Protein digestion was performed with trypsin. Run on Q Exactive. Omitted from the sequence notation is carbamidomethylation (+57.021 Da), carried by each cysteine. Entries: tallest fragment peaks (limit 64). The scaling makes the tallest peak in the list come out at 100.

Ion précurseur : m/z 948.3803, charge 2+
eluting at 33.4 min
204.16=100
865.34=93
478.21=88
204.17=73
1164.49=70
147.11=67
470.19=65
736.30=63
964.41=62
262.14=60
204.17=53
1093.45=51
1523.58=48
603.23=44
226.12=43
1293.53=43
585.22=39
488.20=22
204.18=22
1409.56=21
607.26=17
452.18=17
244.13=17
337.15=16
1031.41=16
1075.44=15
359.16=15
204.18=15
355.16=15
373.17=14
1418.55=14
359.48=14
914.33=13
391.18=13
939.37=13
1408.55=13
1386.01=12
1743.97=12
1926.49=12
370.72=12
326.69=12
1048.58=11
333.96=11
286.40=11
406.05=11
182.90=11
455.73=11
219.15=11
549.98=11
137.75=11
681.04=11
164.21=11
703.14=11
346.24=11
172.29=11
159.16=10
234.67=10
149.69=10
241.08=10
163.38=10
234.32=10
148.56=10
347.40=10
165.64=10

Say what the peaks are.
147.11 → y1 +K
262.14 → y2 +D
391.18 → y3 +E
478.21 → y4 +S
607.26 → y5 +E
736.30 → y6 +E
865.34 → y7 +E
964.41 → y8 +V
1093.45 → y9 +E
1164.49 → y10 +A
1293.53 → y11 +E
1408.55 → y12 +D
1523.58 → y13 +D
373.17 → b3 +EDK
488.20 → b4 +D
603.23 → b5 +D
1031.41 → b9
1418.55 → b12 +EEE
244.13 → y2-H2O
1075.44 → y9-H2O
355.16 → b3-H2O
470.19 → b4-H2O
585.22 → b5-H2O
914.33 → b8-H2O
939.37 → prec-H2O²⁺
359.16 → internal DKD
1409.56 → y12 iso1

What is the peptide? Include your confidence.
  EDKDDEAEVEEESEDK (confident, 99%)

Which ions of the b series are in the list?
b3, b4, b5, b9 and b12.

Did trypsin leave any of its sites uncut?
After K3; 1 in total.